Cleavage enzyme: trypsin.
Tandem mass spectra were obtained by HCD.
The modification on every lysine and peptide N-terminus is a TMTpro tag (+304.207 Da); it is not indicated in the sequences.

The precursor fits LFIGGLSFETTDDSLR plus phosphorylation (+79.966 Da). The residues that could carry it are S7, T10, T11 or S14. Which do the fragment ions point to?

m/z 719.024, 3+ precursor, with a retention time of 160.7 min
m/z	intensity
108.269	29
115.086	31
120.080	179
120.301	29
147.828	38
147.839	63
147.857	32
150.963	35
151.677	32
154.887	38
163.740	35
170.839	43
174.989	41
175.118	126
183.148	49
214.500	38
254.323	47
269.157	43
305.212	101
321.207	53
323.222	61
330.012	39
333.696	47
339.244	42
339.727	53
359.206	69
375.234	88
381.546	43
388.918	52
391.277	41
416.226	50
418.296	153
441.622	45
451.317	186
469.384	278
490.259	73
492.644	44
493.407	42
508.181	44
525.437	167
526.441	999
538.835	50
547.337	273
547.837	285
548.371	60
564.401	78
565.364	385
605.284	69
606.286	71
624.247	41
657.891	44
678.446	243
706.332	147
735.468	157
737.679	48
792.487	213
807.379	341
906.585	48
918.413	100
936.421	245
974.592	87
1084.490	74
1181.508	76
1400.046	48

A modification at S7 accounts for y7 at 807.379 and y8 at 936.421, whereas one at T10 does not. y6 at 706.332, y7 at 807.379 and y8 at 936.421 can be explained by S7 but not by T11. y6 at 706.332, y7 at 807.379 and y8 at 936.421 can be matched with the modification on S7, but not with it on S14. The modification sits at S7, so the peptide is LFIGGLS[Phospho]FETTDDSLR.

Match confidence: 99%
Peaks accounted for:
  565.364 b2
  807.379 y7
  936.421 y8
  678.446 b3
  792.487 b5
  120.080 Imm-F
  735.468 b4
  418.296 b1
  706.332 y6
  175.118 y1
  305.212 cleaved tag
  918.413 y8-H2O
  375.234 y3
  974.592 b7-H3PO4
  490.259 y4
  605.284 y5